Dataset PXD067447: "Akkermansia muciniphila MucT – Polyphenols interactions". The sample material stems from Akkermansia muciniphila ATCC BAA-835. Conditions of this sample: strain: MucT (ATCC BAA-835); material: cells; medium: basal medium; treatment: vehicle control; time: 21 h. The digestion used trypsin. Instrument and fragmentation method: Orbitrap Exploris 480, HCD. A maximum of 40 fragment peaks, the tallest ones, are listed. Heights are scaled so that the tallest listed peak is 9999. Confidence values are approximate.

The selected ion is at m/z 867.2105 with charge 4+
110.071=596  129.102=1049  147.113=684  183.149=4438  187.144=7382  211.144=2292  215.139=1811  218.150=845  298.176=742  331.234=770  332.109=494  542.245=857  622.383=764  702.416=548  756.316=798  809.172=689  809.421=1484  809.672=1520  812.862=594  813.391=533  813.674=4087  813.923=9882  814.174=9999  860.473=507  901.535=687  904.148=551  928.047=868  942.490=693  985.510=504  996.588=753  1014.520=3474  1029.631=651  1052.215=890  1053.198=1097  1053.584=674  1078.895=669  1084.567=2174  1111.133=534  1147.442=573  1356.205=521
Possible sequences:
1) TLPLSEDMTEEDLHNLVAVDTIKDKDLVLAK - 99%
Chemical formula: C151H253N37O53S | Bond coverage: 16 of 30 | Source protein: DNA-directed RNA polymerase subunit beta (rpoB, B2UQY2) | Location: 217-247 | Protein's organism: Akkermansia muciniphila | Measured neutral mass: 3464.813 Da | Residues the ladder does not order: T1-L2, T9-D12, N15-D20, T21-I22, D24-V28
Fragment matches:
ion	m/z
immonium H	110.071
y1-H2O	129.102
y1	147.113
a2	187.144
b2	215.139
y2	218.150
internal PLS	298.176
y3	331.234
internal SED	332.109
internal PLSED	542.245
y11++	622.383
y19+++	702.416
y29++++	813.674
y29++++ 13C	813.923
y29++++ 13C2	814.174
y23+++	860.473
y8	901.535
y24+++	904.148
y17++	928.047
y25+++	942.490
y26+++	985.510
y18++	996.588
y27+++	1014.520
y9	1029.631
y28+++	1052.215
y29+++	1084.567